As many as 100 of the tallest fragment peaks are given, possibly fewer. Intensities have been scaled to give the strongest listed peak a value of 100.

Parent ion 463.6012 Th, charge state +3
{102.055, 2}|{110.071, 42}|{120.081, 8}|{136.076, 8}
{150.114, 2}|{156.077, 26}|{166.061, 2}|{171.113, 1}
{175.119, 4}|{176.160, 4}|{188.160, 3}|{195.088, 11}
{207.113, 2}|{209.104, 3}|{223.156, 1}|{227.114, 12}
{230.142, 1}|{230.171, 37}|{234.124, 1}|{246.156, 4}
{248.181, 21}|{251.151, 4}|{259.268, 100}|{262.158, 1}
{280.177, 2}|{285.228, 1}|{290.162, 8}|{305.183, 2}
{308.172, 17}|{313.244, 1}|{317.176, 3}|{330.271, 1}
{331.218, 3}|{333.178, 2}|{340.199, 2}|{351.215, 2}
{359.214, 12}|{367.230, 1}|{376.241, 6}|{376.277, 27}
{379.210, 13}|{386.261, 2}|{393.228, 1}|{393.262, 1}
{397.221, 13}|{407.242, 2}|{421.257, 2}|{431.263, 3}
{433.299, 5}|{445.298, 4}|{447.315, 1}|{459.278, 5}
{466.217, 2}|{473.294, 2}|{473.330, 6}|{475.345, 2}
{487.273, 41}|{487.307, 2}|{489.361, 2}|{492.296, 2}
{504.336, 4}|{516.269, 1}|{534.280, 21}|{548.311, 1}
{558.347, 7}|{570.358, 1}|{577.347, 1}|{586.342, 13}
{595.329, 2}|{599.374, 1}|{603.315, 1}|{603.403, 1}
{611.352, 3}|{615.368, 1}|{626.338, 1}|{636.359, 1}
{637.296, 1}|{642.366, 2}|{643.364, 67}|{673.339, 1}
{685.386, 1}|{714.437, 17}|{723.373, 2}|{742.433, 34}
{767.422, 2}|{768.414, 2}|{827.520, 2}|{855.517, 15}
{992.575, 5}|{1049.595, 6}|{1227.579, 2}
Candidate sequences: {"[+229.1629]-EQVGVIHGIAH": 0.99}
PTMs: a TMT 6/10/11-plex tag on the N-terminus; Formula: C59[13C]4H102N17[15N]O17; Share of listed intensity explained: 61%; Backbone bonds with an ion: 10 of 10; Species: Bacillus subtilis; Termini: one end was not made by the enzyme; Residues whose order the peaks leave open: none
Ion assignments:
* 156.08 = y1
* 227.11 = y2
* 340.20 = y3
* 397.22 = y4
* 534.28 = y5
* 359.21 = b1
* 487.27 = b2
* 586.34 = b3
* 643.36 = b4
* 742.43 = b5
* 855.52 = b6
* 992.58 = b7
* 1049.60 = b8
* 209.10 = y2-H2O
* 379.21 = y4-H2O
* 626.34 = b4-NH3
* 331.22 = a1
* 459.28 = a2
* 558.35 = a3
* 615.37 = a4
* 714.44 = a5
* 827.52 = a6
* 171.11 = GI internal
* 195.09 = HG internal
* 223.16 = IH-CO internal
* 251.15 = IH internal
* 308.17 = IHG internal
* 407.24 = GVIH internal
* 421.26 = IHGI internal
* 102.06 = imm. E
* 110.07 = imm. H
* 230.17 = tag ion

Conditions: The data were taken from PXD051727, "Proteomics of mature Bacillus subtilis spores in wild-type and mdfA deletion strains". The sample was obtained from Bacillus subtilis PY79. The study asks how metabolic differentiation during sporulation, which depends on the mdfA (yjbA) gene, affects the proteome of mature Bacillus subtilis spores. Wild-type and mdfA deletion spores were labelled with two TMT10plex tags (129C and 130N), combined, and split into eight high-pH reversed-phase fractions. Experimental condition: strain: PY79; material: mature spores; extract: high pH reversed-phase peptide fraction; fraction: 3. Enzyme: trypsin. Note that the instrument was Orbitrap Fusion.